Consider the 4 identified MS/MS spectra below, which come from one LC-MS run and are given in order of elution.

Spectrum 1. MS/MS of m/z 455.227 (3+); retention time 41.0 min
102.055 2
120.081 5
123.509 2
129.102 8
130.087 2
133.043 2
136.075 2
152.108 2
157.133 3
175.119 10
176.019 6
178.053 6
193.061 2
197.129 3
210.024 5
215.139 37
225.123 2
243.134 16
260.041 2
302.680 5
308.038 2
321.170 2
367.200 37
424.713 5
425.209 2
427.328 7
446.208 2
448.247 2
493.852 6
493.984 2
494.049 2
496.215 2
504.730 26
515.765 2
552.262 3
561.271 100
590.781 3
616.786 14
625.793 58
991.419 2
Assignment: LELC[Carbamidomethyl]DERVSSR 0.99
Modifications: carbamidomethylation on C4; Molecular formula: C54H94N18O21S; Theoretical neutral mass: 1362.6562 Da; Order not shown by the fragments: V8-S10
Peaks accounted for:
m/z 102.055: imm. E
m/z 133.043: imm. C(cam)
m/z 175.119: y(1)
m/z 215.139: a(2)
m/z 225.123: b(2)-H2O
m/z 243.134: b(2)
m/z 302.680: y(5) 2+
m/z 367.200: y(6) 2+
m/z 424.713: y(7) 2+
m/z 448.247: y(4)
m/z 496.215: y(8)-NH3 2+
m/z 504.730: y(8) 2+
m/z 552.262: y(9)-H2O 2+
m/z 561.271: y(9) 2+
m/z 616.786: y(10)-H2O 2+
m/z 625.793: y(10) 2+
m/z 991.419: y(8)-NH3

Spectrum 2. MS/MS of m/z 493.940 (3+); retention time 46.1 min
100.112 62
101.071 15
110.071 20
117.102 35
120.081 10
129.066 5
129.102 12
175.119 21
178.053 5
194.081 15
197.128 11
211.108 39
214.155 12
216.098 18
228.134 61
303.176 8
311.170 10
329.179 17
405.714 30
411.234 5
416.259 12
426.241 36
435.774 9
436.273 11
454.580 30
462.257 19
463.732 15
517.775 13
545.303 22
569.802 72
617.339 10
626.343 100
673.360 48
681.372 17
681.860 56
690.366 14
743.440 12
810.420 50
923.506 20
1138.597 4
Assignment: VQISQLHQEIQR as its M+1 isotope 0.90
Modifications: none; Molecular formula: C63H107N21O20; Theoretical neutral mass: 1477.8001 Da; Order not shown by the fragments: S4-Q5
Peaks accounted for:
m/z 101.071: imm. Q
m/z 110.071: imm. H
m/z 175.119: y(1)
m/z 211.108: b(2)-NH3
m/z 216.098: internal SQ
m/z 228.134: b(2)
m/z 303.176: y(2)
m/z 311.170: internal QIS-H2O
m/z 329.179: internal QIS
m/z 405.714: y(6) 2+
m/z 416.259: y(3)
m/z 462.257: y(7) 2+
m/z 517.775: y(8)-NH3 2+
m/z 545.303: y(4)
m/z 569.802: y(9) 2+
m/z 617.339: y(10)-H2O 2+
m/z 626.343: y(10) 2+
m/z 673.360: y(5)
m/z 681.372: y(11)-H2O 2+
m/z 681.860: y(11)-NH3 2+
m/z 690.366: y(11) 2+
m/z 810.420: y(6)
m/z 923.506: y(7)
m/z 1138.597: y(9)

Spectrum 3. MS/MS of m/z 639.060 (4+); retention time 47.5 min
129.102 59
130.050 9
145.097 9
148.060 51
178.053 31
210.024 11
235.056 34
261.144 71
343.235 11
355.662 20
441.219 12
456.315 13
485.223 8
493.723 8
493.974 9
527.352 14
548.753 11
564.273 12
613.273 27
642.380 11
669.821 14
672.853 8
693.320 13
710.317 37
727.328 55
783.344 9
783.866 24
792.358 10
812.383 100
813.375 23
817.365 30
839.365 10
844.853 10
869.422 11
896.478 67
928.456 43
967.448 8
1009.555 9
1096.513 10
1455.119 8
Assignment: TAKEGESNLGLDLEEKEPGDHER 0.99
Modifications: none; Molecular formula: C105H169N31O43; Theoretical neutral mass: 2552.1991 Da; Order not shown by the fragments: T1-N8, L13-E14, G19-D20, H21-R23
Peaks accounted for:
m/z 145.097: a(2)
m/z 355.662: y(6) 2+
m/z 441.219: y(3)
m/z 485.223: y(12) 3+
m/z 548.753: y(9) 2+
m/z 613.273: y(5)
m/z 669.821: y(11) 2+
m/z 710.317: y(6)
m/z 727.328: y(12) 2+
m/z 783.866: y(13) 2+
m/z 812.383: y(14) 2+
m/z 817.365: b(8)
m/z 839.365: y(7)
m/z 967.448: y(8)
m/z 1096.513: y(9)

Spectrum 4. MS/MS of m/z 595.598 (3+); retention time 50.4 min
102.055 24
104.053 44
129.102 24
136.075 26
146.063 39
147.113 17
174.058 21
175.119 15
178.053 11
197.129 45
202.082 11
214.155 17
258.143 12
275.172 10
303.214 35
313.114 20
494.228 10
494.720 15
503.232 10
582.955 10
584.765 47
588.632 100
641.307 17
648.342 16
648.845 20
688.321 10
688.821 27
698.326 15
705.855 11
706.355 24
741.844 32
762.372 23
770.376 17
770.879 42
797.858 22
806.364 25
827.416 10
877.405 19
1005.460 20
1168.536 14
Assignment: [Acetyl]-MESNLYQDQSEDKR 0.99
Modifications: acetylation on the N-terminus; Molecular formula: C72H113N21O30S; Theoretical neutral mass: 1783.7683 Da; Order not shown by the fragments: Q9-D12
Peaks accounted for:
m/z 102.055: imm. E
m/z 104.053: imm. M
m/z 136.075: imm. Y
m/z 146.063: a(1)
m/z 174.058: b(1)
m/z 175.119: y(1)
m/z 202.082: internal SN
m/z 303.214: y(2)
m/z 494.228: y(8)-H2O 2+
m/z 494.720: y(8)-NH3 2+
m/z 503.232: y(8) 2+
m/z 584.765: y(9) 2+
m/z 641.307: y(10) 2+
m/z 698.326: y(11) 2+
m/z 741.844: y(12) 2+
m/z 762.372: y(6)
m/z 797.858: y(13)-NH3 2+
m/z 806.364: y(13) 2+
m/z 877.405: y(7)
m/z 1005.460: y(8)

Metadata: The origin of the sample is Homo sapiens. Secretome and extracellular vesicle proteins from AML blast cultures were analysed by LC-MS/MS on a Q Exactive. For digestion, trypsin was used. Ion dissociation was performed by HCD.